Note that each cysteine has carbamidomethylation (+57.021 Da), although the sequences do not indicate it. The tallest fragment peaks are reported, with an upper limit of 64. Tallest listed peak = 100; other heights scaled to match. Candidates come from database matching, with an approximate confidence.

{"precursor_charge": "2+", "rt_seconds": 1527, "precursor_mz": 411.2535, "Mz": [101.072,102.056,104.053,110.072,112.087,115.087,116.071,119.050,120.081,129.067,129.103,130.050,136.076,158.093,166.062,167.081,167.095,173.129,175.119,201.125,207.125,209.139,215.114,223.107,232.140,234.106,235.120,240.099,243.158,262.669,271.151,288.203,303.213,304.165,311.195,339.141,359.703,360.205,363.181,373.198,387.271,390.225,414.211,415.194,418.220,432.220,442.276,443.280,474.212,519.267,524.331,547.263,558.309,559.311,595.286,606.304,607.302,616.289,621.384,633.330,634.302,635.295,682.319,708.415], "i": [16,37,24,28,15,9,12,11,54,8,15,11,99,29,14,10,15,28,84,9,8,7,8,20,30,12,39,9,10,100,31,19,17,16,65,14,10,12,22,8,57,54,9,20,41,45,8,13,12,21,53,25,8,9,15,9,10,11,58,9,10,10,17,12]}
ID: LSPHVLR (0.99)
PTMs: none
Formula: C37H64N12O9
Precursor mass error: +0.6 ppm
Matched intensity: 37%
Bond coverage: 6 of 6
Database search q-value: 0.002
Precursor neutral mass: 820.492 Da
Fragment assignments: imm H 110.072, imm R-NH3 112.087, y1-NH3 158.093, a2 173.129, y1 175.119, b2 201.125, y4++ 262.669, y2 288.203, y5++ 311.195, y3 387.271, y4 524.331, y5 621.384, y6 708.415

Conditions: Proteins were proteolysed with trypsin. Spectra were acquired by HCD fragmentation; the instrument was Q Exactive HF.